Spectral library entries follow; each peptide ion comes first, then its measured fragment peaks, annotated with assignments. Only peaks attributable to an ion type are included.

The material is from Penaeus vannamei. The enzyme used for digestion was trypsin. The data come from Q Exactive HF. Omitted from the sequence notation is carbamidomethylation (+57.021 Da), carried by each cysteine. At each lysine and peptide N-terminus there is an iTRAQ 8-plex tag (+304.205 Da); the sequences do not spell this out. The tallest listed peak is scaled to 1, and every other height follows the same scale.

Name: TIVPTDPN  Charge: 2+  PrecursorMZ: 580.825
133.060; I=0.093 [y1]
213.086; I=0.188 [y2-NH3]
230.113; I=1.000 [y2]
296.123; I=0.096 [int. PTD-H2O]
314.134; I=0.134 [int. PTD]
345.138; I=0.087 [y3]
406.254; I=0.201 [b1]
491.343; I=0.072 [a2]
501.331; I=0.111 [b2-H2O]
519.338; I=0.375 [b2]
543.239; I=0.080 [y5]
590.413; I=0.067 [a3]
618.406; I=0.426 [b3]
931.536; I=0.088 [b6]
Conf.: very strong, 99%

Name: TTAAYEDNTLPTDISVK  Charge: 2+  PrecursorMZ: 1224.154
314.134; I=0.226 [int. PTD]
406.253; I=0.285 [b1]
451.312; I=1.000 [y1]
489.292; I=0.108 [b2-H2O]
507.301; I=0.220 [b2]
550.381; I=0.246 [y2]
560.329; I=0.130 [b3-H2O]
578.339; I=0.451 [b3]
637.411; I=0.408 [y3]
649.375; I=0.582 [b4]
750.497; I=0.348 [y4]
812.438; I=0.300 [b5]
941.480; I=0.250 [b6]
1056.506; I=0.356 [b7]
1063.623; I=0.729 [y7]
1170.552; I=0.193 [b8]
1215.639; I=0.110 [prec-NH3++]
1253.592; I=0.165 [b9-H2O]
1271.599; I=0.272 [b9]
1366.669; I=0.195 [b10-H2O]
1384.683; I=0.328 [b10]
1697.817; I=0.094 [b13]
Conf.: very strong, 99%

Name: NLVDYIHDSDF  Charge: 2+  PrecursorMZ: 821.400
110.072; I=1.000 [H immonium]
136.076; I=0.904 [Y immonium]
305.209; I=0.277 [tag ion]
419.249; I=0.228 [b1]
455.151; I=0.128 [int. HDSD]
532.335; I=0.177 [b2]
620.227; I=0.244 [y5]
637.830; I=0.129 [b8++]
746.431; I=0.404 [b4]
909.495; I=0.436 [b5]
1022.576; I=0.239 [b6]
Conf.: very strong, 99%